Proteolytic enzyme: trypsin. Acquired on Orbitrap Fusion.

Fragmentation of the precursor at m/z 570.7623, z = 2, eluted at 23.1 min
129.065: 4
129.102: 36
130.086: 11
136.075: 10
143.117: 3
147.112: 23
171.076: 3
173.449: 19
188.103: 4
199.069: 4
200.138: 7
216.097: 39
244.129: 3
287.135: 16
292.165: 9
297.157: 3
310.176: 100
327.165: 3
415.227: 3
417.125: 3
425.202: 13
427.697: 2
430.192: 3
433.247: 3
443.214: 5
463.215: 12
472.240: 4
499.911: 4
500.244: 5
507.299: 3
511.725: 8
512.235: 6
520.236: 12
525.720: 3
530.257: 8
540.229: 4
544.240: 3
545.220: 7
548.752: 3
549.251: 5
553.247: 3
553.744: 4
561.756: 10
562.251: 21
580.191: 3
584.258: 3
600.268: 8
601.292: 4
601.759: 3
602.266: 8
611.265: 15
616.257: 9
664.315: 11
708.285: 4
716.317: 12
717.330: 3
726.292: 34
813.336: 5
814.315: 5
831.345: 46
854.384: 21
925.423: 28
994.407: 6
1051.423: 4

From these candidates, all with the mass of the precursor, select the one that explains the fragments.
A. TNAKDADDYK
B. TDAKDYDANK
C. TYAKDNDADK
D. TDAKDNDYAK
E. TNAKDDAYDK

The answer is TNAKDADDYK, option A.

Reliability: 0.99
What each peak is: 310.176 = y2; 831.345 = b8; 216.097 = b2; 129.102 = y1-H2O; 726.292 = y6; 925.423 = y8; 147.112 = y1; 854.384 = y7; 562.251 = precursor-NH3^2; 287.135 = b3; 611.265 = y5; 425.202 = y3; 520.236 = y9^2; 463.215 = y8^2; 716.317 = b7; 130.086 = y1-NH3; 136.075 = imm(Y); 561.756 = precursor-H2O^2; 292.165 = y2-H2O; 530.257 = b5; 511.725 = y9-NH3^2; 200.138 = AK internal; 994.407 = b9; 813.336 = b8-H2O; 814.315 = b8-NH3; 540.229 = y4; 601.292 = b6; 199.069 = b2-NH3; 708.285 = y6-H2O; 188.103 = a2; 417.125 = DADD internal; 415.227 = b4; 244.129 = KD internal; 430.192 = KDAD internal; 427.697 = y7^2